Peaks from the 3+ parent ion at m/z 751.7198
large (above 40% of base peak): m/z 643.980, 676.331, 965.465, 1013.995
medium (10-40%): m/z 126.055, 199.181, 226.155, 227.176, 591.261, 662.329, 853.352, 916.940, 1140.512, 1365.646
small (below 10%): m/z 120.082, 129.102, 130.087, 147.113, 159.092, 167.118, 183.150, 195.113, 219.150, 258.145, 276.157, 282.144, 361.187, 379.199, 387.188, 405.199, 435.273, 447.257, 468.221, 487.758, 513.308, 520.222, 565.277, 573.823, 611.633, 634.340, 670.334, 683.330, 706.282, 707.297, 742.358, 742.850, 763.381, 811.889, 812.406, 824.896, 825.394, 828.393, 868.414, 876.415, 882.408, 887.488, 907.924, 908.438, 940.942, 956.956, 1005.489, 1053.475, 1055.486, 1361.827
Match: ILPPPSPWPKSSIFDADEEK
Certainty: secure
Mods: none
Chemical formula: C105H157N23O32
Calculated monoisotopic mass: 2252.1365 Da
Taxon: Homo sapiens
Order not fixed by the main ion series: P7-W8, P9-K10, S12-I13
Peak annotations: 120.082 F immonium; 129.102 y1-H2O; 130.087 y1-NH3; 147.113 y1; 159.092 W immonium; 167.118 internal-PP-CO; 195.113 internal-PP; 199.181 a2; 226.155 internal-PK; 227.176 b2; 258.145 y2-H2O; 276.157 y2; 282.144 internal-PPS; 379.199 internal-PPPS; 387.188 y3-H2O; 405.199 y3; 520.222 y4; 565.277 internal-PPSPW; 591.261 y5; 643.980 y17(3+); 662.329 internal-PPPSPW; 676.331 y18(3+); 683.330 y12(2+); 706.282 y6; 824.896 y14(2+); 825.394 y14(2+) M+1; 853.352 y7; 868.414 y15(2+); 907.924 y16-H2O(2+); 908.438 y16-NH3(2+); 916.940 y16(2+); 956.956 y17-NH3(2+); 965.465 y17(2+); 1005.489 y18-NH3(2+); 1013.995 y18(2+); 1053.475 y9; 1140.512 y10; 1365.646 y12

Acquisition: organism=Homo sapiens. Cleaved with trypsin. The data were collected using HCD fragmentation.